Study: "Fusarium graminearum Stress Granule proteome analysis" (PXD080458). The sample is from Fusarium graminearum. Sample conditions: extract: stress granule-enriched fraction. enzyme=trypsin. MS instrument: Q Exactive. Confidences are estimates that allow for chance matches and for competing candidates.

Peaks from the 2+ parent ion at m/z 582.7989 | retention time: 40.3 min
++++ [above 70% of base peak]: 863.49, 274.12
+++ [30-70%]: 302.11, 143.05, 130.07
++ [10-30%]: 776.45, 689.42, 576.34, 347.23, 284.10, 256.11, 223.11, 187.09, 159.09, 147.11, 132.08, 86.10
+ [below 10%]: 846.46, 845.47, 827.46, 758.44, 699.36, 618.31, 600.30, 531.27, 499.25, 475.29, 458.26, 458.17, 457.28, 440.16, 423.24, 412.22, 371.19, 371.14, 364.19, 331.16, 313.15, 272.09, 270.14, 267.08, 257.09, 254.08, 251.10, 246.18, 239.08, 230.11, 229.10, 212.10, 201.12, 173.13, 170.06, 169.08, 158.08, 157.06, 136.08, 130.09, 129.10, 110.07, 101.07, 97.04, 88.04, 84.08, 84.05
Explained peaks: 147.11 [y1], 246.18 [y2], 347.23 [y3], 475.29 [y4], 576.34 [y5], 689.42 [y6], 776.45 [y7], 863.49 [y8], 302.11 [b2], 129.10 [y1-H2O], 130.09 [y1-NH3], 457.28 [y4-H2O], 458.26 [y4-NH3], 758.44 [y7-H2O], 845.47 [y8-H2O], 846.46 [y8-NH3], 423.24 [y8-H2O++], 284.10 [b2-H2O], 458.17 [b4-H2O], 88.04 [a1], 274.12 [a2], 173.13 [internal SI-CO], 201.12 [internal SI], 212.10 [internal TQ-H2O], 230.11 [internal TQ], 313.15 [internal TQT-H2O], 331.16 [internal TQT], 84.05 [immonium Q-NH3], 84.08 [immonium K-NH3], 86.10 [immonium L/I], 101.07 [immonium Q], 159.09 [immonium W]
Peptide call: DWSSITQTVK, 99%
PTMs: none; Monoisotopic mass: 1163.5823 Da; Precursor mass error: +0.9 ppm; Intensity explained: 65%; Bond coverage: 8 of 9; Protein's organism: Gibberella zeae; Observed mass: 1163.583 Da; Order taken from the database: D1-W2